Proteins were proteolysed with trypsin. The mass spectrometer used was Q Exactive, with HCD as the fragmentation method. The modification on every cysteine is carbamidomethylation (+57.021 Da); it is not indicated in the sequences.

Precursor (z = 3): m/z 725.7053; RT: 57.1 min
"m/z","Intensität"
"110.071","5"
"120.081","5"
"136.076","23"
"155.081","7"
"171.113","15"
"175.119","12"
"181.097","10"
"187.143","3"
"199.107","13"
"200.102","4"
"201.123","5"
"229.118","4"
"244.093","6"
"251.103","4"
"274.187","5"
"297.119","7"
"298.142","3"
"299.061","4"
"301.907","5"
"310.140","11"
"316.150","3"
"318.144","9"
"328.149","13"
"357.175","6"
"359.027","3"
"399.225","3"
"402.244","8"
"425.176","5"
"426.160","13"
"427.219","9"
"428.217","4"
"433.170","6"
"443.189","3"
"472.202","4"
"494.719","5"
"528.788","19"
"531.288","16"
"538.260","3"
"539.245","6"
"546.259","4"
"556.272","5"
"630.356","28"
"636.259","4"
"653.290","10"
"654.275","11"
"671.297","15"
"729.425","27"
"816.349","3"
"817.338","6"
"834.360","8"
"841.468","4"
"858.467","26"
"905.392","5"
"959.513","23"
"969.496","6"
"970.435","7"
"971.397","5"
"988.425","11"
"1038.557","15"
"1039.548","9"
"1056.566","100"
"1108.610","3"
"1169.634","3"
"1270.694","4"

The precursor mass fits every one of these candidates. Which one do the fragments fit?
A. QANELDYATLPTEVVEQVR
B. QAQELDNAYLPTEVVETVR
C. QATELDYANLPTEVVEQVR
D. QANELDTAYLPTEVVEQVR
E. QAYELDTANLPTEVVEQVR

QANELDYATLPTEVVEQVR, choice A. Matched b and y ions stand at 17 for A, 3 for B, 12 for C, 15 for D and 12 for E.

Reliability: very strong
Labelled peaks: 1056.566: y9, 630.356: y5, 729.425: y6, 858.467: y7, 959.513: y8, 136.076: imm Y, 528.788: y9^2, 531.288: y4, 671.297: b6, 171.113: int(PT-CO), 1038.557: y9-H2O, 426.160: b4-NH3, 199.107: int(PT), 328.149: int(PTE), 175.119: y1, 654.275: b6-NH3, 310.140: int(PTE-H2O), 653.290: b6-H2O, 181.097: int(PT-H2O), 1039.548: y9-NH3, 427.219: int(PTEV), 834.360: b7, 402.244: y3, 297.119: b3-NH3, 817.338: b7-NH3, 357.175: int(NEL), 539.245: b5-NH3, 244.093: int(NE), 201.123: int(LD-CO), 905.392: b8, 556.272: b5, 425.176: b4-H2O, 274.187: y2, 1270.694: y11, 229.118: int(LD), 200.102: b2, 472.202: int(NELD), 816.349: b7-H2O, 443.189: b4, 538.260: b5-H2O